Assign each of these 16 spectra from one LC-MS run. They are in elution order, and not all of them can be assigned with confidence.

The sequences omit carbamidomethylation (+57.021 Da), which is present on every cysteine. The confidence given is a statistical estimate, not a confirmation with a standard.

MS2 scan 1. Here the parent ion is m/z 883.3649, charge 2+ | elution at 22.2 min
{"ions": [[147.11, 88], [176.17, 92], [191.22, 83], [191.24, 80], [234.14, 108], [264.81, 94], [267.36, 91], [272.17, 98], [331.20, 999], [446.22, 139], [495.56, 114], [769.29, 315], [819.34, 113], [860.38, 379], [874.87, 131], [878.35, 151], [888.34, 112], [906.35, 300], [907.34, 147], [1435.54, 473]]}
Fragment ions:
* 331.20 = y3
* 1435.54 = b13
* 860.38 = y8
* 769.29 = b7
* 906.35 = b8
* 878.35 = a8
* 446.22 = y4
* 888.34 = b8-H2O
* 234.14 = y2
* 147.11 = y1
Best candidate: SPASCHEHPMADDPSK (confidence 90%)
Monoisotopic mass: 1764.7196 Da; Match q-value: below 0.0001; Protein's organism: Homo sapiens; Neutral mass: 1764.715 Da

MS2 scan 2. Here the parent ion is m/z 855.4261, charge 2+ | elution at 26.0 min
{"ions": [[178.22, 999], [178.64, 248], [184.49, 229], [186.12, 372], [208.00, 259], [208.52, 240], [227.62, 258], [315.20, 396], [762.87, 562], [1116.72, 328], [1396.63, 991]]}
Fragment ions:
* 1396.63 = y13
* 762.87 = y14^2
* 315.20 = y3
* 186.12 = b2
Best candidate: GKKPSDYTWSSSAPAK (confidence 60%)
Neutral mass: 1708.838 Da

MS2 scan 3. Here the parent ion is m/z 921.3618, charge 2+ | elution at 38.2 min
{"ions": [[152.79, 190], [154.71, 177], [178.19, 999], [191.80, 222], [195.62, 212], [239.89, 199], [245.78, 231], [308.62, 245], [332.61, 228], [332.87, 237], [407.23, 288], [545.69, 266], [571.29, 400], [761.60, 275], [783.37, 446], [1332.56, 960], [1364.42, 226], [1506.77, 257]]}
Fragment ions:
* 1332.56 = y11
* 783.37 = y7
* 571.29 = y5
Best candidate: ADYCPECYPDNPANR (confidence 60%)
Neutral mass: 1840.709 Da

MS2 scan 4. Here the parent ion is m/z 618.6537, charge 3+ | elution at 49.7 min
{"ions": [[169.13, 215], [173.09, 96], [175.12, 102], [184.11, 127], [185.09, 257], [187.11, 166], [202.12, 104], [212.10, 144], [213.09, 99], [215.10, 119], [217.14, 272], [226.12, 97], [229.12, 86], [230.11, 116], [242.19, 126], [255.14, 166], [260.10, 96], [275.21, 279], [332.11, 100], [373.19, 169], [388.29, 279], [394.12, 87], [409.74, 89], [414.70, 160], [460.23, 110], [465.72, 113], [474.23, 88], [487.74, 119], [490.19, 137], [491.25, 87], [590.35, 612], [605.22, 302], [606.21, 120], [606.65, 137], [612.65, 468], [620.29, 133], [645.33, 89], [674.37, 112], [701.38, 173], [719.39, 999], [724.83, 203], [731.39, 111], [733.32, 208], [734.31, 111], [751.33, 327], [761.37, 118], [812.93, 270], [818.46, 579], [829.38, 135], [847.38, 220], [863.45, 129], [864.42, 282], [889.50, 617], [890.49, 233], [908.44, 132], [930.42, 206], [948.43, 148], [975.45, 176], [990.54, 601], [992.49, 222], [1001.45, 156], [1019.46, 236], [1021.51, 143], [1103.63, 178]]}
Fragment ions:
* 719.39 = y6
* 889.50 = y8
* 590.35 = y5
* 990.54 = y9
* 818.46 = y7
* 612.65 = p-H2O^3
* 751.33 = b6
* 605.22 = b5-H2O
* 864.42 = b7
* 275.21 = y2
* 388.29 = y3
* 812.93 = y14^2
* 1019.46 = b9-NH3
* 847.38 = b7-NH3
* 733.32 = b6-H2O
* 724.83 = b13-H2O^2
* 1103.63 = y10
* 701.38 = y6-H2O
* 948.43 = b8-NH3
* 212.10 = b2-H2O
* 490.19 = b4-H2O
* 863.45 = y15^2
* 242.19 = KL internal
* 230.11 = b2
* 731.39 = y13^2
* 734.31 = b6-NH3
* 202.12 = a2
* 332.11 = ESD internal
* 213.09 = b2-NH3
* 173.09 = TA internal
* 409.74 = y7^2
* 474.23 = b8-H2O^2
* 394.12 = YDD internal
* 229.12 = VE internal
Best candidate: QTYDDKLTAVESDLKK (confidence 99%)
Monoisotopic mass: 1852.9418 Da; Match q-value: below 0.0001; Protein's organism: Homo sapiens; Neutral mass: 1852.939 Da

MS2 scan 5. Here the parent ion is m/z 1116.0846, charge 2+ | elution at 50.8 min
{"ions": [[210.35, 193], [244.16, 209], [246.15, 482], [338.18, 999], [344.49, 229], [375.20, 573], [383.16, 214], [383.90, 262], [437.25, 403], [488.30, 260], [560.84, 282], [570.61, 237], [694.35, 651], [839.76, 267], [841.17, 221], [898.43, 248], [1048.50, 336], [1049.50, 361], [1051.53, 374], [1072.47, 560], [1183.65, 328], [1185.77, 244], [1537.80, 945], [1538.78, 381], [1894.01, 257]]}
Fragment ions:
* 338.18 = b3
* 1537.80 = y14
* 694.35 = b6
* 437.25 = b4
* 1049.50 = b9 13C
* 1048.50 = b9
* 1183.65 = y11
* 1894.01 = y17
* 244.16 = y2
Best candidate: SIHVQEPQEPSLQDASLKPK (confidence 90%)
Monoisotopic mass: 2230.1594 Da; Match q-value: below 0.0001; Protein's organism: Homo sapiens; Neutral mass: 2230.155 Da

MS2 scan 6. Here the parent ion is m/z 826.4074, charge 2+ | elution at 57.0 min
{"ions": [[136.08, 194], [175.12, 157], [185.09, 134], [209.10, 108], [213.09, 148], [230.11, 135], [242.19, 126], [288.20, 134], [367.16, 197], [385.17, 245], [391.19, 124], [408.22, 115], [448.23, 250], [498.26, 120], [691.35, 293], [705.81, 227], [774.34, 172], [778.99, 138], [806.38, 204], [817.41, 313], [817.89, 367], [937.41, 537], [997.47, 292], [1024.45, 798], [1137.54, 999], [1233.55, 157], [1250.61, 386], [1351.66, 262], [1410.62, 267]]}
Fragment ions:
* 1137.54 = y9
* 1024.45 = y8
* 937.41 = y7
* 1250.61 = y10
* 817.89 = p-NH3^2
* 817.41 = p-H2O^2
* 691.35 = y5
* 1351.66 = y11
* 448.23 = y3
* 385.17 = b4-NH3
* 806.38 = y6
* 175.12 = y1
* 213.09 = b2-NH3
* 230.11 = b2
* 288.20 = y2
Best candidate: QTATILSMDKDCLR (confidence 99%)
Monoisotopic mass: 1650.8069 Da; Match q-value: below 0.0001; Protein's organism: Homo sapiens; Neutral mass: 1650.800 Da

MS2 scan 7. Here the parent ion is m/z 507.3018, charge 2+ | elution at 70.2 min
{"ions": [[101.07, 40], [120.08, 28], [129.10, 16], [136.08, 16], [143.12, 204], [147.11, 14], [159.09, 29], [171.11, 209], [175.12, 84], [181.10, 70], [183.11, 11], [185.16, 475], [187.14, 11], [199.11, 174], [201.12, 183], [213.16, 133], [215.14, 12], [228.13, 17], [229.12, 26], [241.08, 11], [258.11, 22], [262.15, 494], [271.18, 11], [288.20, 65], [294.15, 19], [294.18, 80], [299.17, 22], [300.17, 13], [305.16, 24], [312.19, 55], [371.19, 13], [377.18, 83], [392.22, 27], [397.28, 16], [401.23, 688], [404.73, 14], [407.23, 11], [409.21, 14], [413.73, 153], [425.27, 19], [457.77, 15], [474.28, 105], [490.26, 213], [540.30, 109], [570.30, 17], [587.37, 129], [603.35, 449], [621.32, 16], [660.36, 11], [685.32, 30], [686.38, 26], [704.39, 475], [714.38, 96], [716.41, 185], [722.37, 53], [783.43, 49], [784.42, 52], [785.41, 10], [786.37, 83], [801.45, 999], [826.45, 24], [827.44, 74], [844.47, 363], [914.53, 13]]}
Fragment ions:
* 801.45 = y7
* 401.23 = y7^2
* 262.15 = y2
* 704.39 = y6
* 185.16 = a2
* 603.35 = y5
* 490.26 = y4
* 201.12 = LD-CO internal
* 199.11 = PT internal
* 213.16 = b2
* 540.30 = PTLLD internal
* 175.12 = y1
* 377.18 = y3
* 294.18 = LPT-H2O internal
* 181.10 = PT-H2O internal
* 312.19 = LPT internal
* 784.42 = y7-NH3
* 783.43 = y7-H2O
* 392.22 = y7-H2O^2
* 229.12 = LD internal
* 686.38 = y6-H2O
* 425.27 = LPTL internal
* 457.77 = y8^2
* 914.53 = y8
* 215.14 = TL internal
* 187.14 = TL-CO internal
Best candidate: VLPTLLDSR (confidence 99%)
Monoisotopic mass: 1012.5917 Da; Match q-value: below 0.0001; Protein's organism: Homo sapiens; Neutral mass: 1012.589 Da
Apparently also in the isolation window: AVQELWLR [z=2] - b2 171.11, y2 288.20, b3 299.17, y3 474.28, y4 587.37, y5 716.41, y6 844.47

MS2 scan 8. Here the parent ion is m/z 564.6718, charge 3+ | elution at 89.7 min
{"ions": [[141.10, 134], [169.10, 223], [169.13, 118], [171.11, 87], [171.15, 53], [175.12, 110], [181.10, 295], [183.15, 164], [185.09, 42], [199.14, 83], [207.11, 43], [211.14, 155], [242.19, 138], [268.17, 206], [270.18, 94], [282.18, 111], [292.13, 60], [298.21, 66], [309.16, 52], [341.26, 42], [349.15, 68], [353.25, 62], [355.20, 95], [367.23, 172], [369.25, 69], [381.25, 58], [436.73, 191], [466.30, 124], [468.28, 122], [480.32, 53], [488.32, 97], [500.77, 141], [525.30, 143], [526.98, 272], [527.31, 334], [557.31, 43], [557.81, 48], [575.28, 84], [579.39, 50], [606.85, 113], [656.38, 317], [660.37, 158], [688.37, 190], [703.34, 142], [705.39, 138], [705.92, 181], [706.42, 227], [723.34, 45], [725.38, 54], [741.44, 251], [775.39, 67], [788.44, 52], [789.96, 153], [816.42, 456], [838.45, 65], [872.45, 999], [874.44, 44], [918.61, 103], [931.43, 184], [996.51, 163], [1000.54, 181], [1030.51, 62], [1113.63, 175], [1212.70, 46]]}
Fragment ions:
* 872.45 = y8
* 527.31 = y15^3 13C
* 656.38 = y12^2
* 526.98 = y15^3
* 741.44 = y14^2
* 706.42 = y13^2 13C
* 169.10 = PA internal
* 268.17 = PAV internal
* 436.73 = y8^2
* 1000.54 = y9
* 705.92 = y13^2
* 1113.63 = y10
* 367.23 = PAVV internal
* 183.15 = a2
* 660.37 = y6
* 211.14 = b2
* 789.96 = y15^2
* 500.77 = y9^2
* 242.19 = LK internal
* 141.10 = PA-CO internal
* 466.30 = PAVVV internal
* 606.85 = y11^2
* 282.18 = b3
* 175.12 = y1
* 488.32 = y4
* 270.18 = AVV internal
* 171.11 = AV internal
* 199.14 = VV internal
* 369.25 = AVVV internal
* 775.39 = y7
* 298.21 = VVV internal
* 353.25 = a4
* 381.25 = b4
* 480.32 = b5
* 171.15 = VV-CO internal
* 579.39 = b6
* 557.81 = y10^2 13C
* 1212.70 = y11
* 557.31 = y10^2
Best candidate: LPAVVVLKPDGDVLTR (confidence 99%)
Monoisotopic mass: 1690.9982 Da; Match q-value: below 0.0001; Protein's organism: Homo sapiens; Neutral mass: 1690.994 Da

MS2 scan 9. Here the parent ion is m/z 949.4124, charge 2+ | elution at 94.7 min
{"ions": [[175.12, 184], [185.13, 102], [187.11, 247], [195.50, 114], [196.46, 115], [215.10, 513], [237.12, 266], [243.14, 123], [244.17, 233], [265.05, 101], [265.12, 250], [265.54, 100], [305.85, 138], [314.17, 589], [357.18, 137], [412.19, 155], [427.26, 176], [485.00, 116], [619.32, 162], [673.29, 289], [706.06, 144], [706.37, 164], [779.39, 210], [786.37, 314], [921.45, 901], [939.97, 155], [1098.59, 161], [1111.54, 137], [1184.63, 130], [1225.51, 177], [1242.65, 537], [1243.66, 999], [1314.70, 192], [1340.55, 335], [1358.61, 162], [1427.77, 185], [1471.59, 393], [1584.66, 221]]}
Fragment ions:
* 314.17 = b3
* 215.10 = b2
* 1471.59 = y12
* 1340.55 = y11
* 187.11 = a2
* 1584.66 = y13
* 1225.51 = y10
* 427.26 = b4
Best candidate: DVVLMDDDVECTMVEK (confidence 90%)
Monoisotopic mass: 1896.8155 Da; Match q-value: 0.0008; Protein's organism: Homo sapiens; Neutral mass: 1896.810 Da

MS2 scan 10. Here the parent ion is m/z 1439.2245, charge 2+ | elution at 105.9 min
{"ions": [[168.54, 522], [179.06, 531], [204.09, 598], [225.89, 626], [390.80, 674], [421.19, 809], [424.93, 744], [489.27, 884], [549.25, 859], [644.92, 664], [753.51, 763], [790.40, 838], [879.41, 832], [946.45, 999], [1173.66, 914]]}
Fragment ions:
* 1173.66 = y12
* 489.27 = y5
* 549.25 = b4
* 790.40 = b6
* 421.19 = b3
Best candidate: CFLQLQPDNSTLTWVKPTTASPASSK (confidence 60%)
Neutral mass: 2876.434 Da

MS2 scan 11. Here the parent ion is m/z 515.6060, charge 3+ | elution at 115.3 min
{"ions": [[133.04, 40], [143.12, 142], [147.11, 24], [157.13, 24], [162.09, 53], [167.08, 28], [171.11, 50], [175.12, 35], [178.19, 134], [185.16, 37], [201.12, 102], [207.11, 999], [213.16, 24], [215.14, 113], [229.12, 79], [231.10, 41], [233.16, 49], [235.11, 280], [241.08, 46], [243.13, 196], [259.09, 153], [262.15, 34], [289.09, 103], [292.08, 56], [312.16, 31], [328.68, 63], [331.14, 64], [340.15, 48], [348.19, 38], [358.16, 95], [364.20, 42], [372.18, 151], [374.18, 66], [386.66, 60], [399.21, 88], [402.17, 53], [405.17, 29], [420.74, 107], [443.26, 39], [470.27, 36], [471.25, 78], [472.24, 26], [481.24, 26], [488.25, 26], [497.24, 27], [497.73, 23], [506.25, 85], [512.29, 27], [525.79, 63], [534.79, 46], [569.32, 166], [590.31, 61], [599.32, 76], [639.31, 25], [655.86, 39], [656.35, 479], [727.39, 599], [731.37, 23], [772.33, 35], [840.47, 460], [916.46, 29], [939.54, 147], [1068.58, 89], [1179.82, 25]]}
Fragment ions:
* 207.11 = a2
* 727.39 = y7
* 656.35 = y6
* 840.47 = y8
* 235.11 = b2
* 243.13 = LE internal
* 569.32 = y5
* 259.09 = EE internal
* 372.18 = LEE internal
* 939.54 = y9
* 143.12 = GL-CO internal
* 215.14 = LE-CO internal
* 420.74 = y8^2
* 201.12 = EV-CO internal
* 358.16 = EEV internal
* 1068.58 = y10
* 399.21 = y3
* 229.12 = EV internal
* 471.25 = LEEV internal
* 599.32 = y11^2
* 525.79 = y10-H2O^2
* 328.68 = y6^2
* 590.31 = y11-H2O^2
* 171.11 = GL internal
* 340.15 = EEV-H2O internal
* 534.79 = y10^2
* 241.08 = EE-H2O internal
* 364.20 = y7^2
* 231.10 = EE-CO internal
* 655.86 = y12^2
* 348.19 = b3
* 185.16 = VL-CO internal
* 470.27 = y9^2
* 175.12 = y1
* 262.15 = y2
* 512.29 = y4
* 639.31 = y6-NH3
* 213.16 = VL internal
Best candidate: SFLEEVLASGLHSR (confidence 99%)
Monoisotopic mass: 1543.7995 Da; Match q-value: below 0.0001; Protein's organism: Homo sapiens; Neutral mass: 1543.796 Da

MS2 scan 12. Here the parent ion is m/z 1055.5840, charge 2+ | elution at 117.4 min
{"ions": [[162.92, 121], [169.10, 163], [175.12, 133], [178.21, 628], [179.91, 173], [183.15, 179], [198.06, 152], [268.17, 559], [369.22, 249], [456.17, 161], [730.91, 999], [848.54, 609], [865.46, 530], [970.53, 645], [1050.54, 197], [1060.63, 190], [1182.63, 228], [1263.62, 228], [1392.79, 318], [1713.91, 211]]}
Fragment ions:
* 730.91 = y13^2
* 970.53 = y18^2
* 848.54 = y7
* 268.17 = b3
* 865.46 = y16^2
* 369.22 = y3
* 1050.54 = b11
* 1060.63 = y9
* 456.17 = PGDGE internal
* 175.12 = y1
Best candidate: GLPLPGDGEITPDLLPRPPR (confidence 90%)
Monoisotopic mass: 2109.1582 Da; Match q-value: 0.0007; Protein's organism: Homo sapiens; Neutral mass: 2109.153 Da

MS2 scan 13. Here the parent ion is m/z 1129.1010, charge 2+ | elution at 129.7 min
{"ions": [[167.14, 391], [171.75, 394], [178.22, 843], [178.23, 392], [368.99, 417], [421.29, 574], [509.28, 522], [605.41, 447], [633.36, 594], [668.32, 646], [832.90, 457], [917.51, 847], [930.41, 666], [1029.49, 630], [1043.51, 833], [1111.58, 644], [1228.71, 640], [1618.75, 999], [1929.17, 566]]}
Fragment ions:
* 917.51 = y11
* 930.41 = b9
* 668.32 = b7
* 1029.49 = b10
* 633.36 = y7
Best candidate: ASIAGHMFDVVVIGGGISGLSAAK (confidence 60%)
Neutral mass: 2256.187 Da

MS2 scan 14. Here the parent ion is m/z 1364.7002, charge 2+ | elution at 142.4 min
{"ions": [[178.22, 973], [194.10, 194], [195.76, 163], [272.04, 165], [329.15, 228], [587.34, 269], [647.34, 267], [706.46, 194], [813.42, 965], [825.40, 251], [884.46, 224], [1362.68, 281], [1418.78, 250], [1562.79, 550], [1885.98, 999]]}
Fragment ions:
* 1885.98 = y17
* 813.42 = y7
* 1562.79 = y14
* 1362.68 = y12
* 587.34 = y5
* 825.40 = b8-H2O
* 329.15 = AQE internal
* 884.46 = y8
Best candidate: SWAQELGAPIISIDYSLAPEAPFPR (confidence 90%)
Monoisotopic mass: 2727.3908 Da; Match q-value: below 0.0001; Protein's organism: Homo sapiens; Neutral mass: 2727.386 Da

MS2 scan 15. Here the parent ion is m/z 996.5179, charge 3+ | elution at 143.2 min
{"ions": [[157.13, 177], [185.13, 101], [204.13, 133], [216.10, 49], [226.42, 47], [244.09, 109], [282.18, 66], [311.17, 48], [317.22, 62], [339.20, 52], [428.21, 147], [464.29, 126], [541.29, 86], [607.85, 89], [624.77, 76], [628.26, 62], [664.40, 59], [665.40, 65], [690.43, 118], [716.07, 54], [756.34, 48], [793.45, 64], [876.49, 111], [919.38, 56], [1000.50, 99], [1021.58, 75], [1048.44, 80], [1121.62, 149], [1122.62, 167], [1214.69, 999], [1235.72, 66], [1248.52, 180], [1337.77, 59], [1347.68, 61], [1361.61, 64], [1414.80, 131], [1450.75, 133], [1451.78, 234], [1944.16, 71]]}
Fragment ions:
* 1214.69 = y11
* 1248.52 = b12
* 1414.80 = y13
* 690.43 = y6
* 876.49 = y8
* 244.09 = GEG internal
* 607.85 = y11^2
* 1048.44 = b10
* 1361.61 = b13
* 628.26 = b6
* 664.40 = y12^2
* 919.38 = b9
* 339.20 = PLQ internal
* 756.34 = b8
Best candidate: AQNQGEGAYEAELIVSIPLQADFIGVVR (confidence 90%)
Monoisotopic mass: 2986.5400 Da; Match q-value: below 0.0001; Protein's organism: Homo sapiens; Neutral mass: 2986.532 Da
Apparently also in the isolation window: AIENIDTLTNLESLFLGK [z=2] - b2 185.13, y2 204.13, y3 317.22, b4 428.21, y4 464.29, b5 541.29, y7 793.45, y10 1121.62

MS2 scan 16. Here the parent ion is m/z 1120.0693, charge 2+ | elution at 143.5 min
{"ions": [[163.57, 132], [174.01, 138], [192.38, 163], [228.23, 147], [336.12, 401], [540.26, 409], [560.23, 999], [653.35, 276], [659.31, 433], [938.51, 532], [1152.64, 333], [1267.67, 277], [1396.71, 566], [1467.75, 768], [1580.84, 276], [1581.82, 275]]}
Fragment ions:
* 560.23 = b5
* 1467.75 = y13
* 1396.71 = y12
* 938.51 = y8
* 659.31 = b6
* 540.26 = y4
* 336.12 = GYD internal
* 1152.64 = y10
* 1267.67 = y11
* 653.35 = y5
* 1580.84 = y14
Best candidate: (pyro)-QIGYDVLAEDTITALLHNNR (confidence 90%)
Monoisotopic mass: 2238.1281 Da; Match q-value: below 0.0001; Protein's organism: Homo sapiens; Neutral mass: 2238.124 Da

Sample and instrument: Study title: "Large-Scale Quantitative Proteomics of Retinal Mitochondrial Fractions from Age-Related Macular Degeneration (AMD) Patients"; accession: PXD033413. The sample originates from Homo sapiens. Conditions of this sample: material: retinal pigment epithelium, organelle-enriched fraction; clinical group: early AMD (Minnesota Grading System stage 2). Protease for the digest: trypsin. The measurements were made on Orbitrap Fusion Lumos.